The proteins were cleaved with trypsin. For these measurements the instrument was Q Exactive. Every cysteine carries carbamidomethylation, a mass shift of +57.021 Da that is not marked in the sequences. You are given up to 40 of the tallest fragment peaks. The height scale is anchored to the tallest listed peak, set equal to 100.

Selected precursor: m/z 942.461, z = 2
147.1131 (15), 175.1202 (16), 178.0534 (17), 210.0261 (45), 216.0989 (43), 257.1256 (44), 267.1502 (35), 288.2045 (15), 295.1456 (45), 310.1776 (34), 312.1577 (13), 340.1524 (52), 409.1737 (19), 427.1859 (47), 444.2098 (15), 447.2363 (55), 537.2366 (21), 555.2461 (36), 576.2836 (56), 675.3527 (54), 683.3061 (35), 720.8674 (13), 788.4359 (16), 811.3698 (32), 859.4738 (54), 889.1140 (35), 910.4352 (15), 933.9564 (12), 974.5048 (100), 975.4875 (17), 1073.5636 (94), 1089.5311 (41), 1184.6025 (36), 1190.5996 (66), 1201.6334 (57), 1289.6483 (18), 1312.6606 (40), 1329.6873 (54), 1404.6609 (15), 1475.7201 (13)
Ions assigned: 147.1131: y1 | 216.0989: int(SQ) | 257.1256: int(QQ) | 310.1776: y2 | 312.1577: a3 | 340.1524: b3 | 409.1737: b4-H2O | 427.1859: b4 | 444.2098: int(DLSQ) | 447.2363: y3 | 537.2366: b5-H2O | 555.2461: b5 | 576.2836: y4 | 675.3527: y5 | 683.3061: b6 | 720.8674: y12-NH3++ | 788.4359: y6 | 811.3698: b7 | 859.4738: y7 | 910.4352: b8 | 933.9564: p-NH3++ | 974.5048: y8 | 1073.5636: y9 | 1184.6025: y10-NH3 | 1201.6334: y10 | 1312.6606: y11-NH3 | 1329.6873: y11
Proposed peptide: [Gln->pyro-Glu]-QDLSQQQVDALVEHYK
Posterior probability: 99%
Modifications: cyclisation to pyroglutamate on the N-terminus
Formula: C82H126N22O29
Calculated mass: 1882.9061 Da
Intensity explained: 74%
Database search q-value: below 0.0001
Residues whose order the peaks leave open: Q1-L3